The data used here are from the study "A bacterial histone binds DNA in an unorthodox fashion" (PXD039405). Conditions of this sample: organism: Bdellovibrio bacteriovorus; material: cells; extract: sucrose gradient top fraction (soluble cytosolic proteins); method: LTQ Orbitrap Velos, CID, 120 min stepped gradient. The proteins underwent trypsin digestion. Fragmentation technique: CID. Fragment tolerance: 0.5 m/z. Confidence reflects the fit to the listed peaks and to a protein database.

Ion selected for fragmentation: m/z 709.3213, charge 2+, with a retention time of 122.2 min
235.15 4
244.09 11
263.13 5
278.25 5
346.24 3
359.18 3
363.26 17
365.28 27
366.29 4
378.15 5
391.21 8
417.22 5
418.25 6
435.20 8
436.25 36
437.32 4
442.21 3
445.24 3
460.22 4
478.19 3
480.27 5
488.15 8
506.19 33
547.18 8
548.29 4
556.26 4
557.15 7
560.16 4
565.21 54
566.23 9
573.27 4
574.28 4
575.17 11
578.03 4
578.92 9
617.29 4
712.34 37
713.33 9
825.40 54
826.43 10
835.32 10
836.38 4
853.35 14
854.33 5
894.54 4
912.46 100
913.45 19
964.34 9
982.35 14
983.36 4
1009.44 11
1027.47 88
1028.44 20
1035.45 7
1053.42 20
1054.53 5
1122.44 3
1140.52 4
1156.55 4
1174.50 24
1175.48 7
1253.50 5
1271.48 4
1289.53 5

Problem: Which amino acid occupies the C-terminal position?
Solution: Lysine (K).

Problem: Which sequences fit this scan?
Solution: {"AGDFDSLFEASMK": "high"}

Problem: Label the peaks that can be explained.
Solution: 244.09 [b3]; 278.25 [y2]; 363.26 [a4]; 365.28 [y3]; 366.29 [y3 isotope]; 391.21 [b4]; 418.25 [y4-H2O]; 436.25 [y4]; 437.32 [y4 isotope]; 478.19 [a5]; 488.15 [b5-H2O]; 506.19 [b5]; 547.18 [y5-H2O]; 565.21 [y5]; 566.23 [y5 isotope]; 575.17 [b6-H2O]; 578.92 [y10-H2O^2]; 712.34 [y6]; 713.33 [y6 isotope]; 825.40 [y7]; 826.43 [y7 isotope]; 835.32 [b8-H2O]; 836.38 [b8-H2O isotope]; 853.35 [b8]; 854.33 [b8 isotope]; 894.54 [y8-H2O]; 912.46 [y8]; 913.45 [y8 isotope]; 964.34 [b9-H2O]; 982.35 [b9]; 983.36 [b9 isotope]; 1009.44 [y9-H2O]; 1027.47 [y9]; 1028.44 [y9 isotope]; 1035.45 [b10-H2O]; 1053.42 [b10]; 1054.53 [b10 isotope]; 1122.44 [b11-H2O]; 1140.52 [b11]; 1156.55 [y10-H2O]; 1174.50 [y10]; 1175.48 [y10 isotope]; 1253.50 [b12-H2O]; 1271.48 [b12]; 1289.53 [y11]

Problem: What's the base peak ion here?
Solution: Peak m/z 912.46 -> y8: the last 8 residues (SLFEASMK), charge 1+.

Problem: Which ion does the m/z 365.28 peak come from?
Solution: m/z 365.28 is identified as y3, representing the last 3 residues (SMK), charge 1+.

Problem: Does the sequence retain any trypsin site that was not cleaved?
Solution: None were missed.